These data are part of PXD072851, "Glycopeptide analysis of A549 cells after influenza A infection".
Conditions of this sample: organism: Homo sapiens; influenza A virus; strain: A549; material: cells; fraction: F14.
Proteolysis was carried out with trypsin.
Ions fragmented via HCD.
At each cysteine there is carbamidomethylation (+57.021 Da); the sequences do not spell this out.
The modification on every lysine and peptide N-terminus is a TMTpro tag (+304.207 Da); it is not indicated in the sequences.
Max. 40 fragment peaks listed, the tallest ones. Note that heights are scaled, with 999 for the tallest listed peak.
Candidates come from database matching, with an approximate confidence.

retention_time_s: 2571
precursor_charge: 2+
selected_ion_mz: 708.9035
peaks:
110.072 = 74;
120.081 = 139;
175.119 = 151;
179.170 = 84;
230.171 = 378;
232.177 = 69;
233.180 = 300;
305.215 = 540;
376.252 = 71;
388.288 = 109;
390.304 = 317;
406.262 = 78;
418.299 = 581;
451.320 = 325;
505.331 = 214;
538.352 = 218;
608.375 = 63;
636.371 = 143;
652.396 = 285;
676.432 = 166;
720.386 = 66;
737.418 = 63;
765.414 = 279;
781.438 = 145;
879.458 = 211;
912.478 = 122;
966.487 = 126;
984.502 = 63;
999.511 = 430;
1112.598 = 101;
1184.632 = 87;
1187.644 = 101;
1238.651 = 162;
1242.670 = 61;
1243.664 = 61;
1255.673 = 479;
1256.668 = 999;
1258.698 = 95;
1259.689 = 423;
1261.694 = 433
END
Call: ISMENSK (confidence 99%)
PTMs: only the fixed ones | Chemical formula: C48[13C]14H107N11[15N]4O19S | Precursor mass error: -1.1 ppm | Explained intensity: 46% | Bond coverage: 6 of 6 | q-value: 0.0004 | Protein: 1-phosphatidylinositol 4,5-bisphosphate phosphodiesterase beta-4 (PLCB4, Q15147) | Species: Homo sapiens | Order not shown by the fragments: none
Peak labels:
| m/z | ion |
|---|---|
| 305.215 | cleaved tag |
| 390.304 | a1 |
| 418.299 | b1 |
| 451.320 | y1 |
| 505.331 | b2 |
| 538.352 | y2 |
| 608.375 | a3 |
| 636.371 | b3 |
| 652.396 | y3 |
| 737.418 | a4 |
| 765.414 | b4 |
| 781.438 | y4 |
| 879.458 | b5 |
| 912.478 | y5 |
| 966.487 | b6 |
| 999.511 | y6 |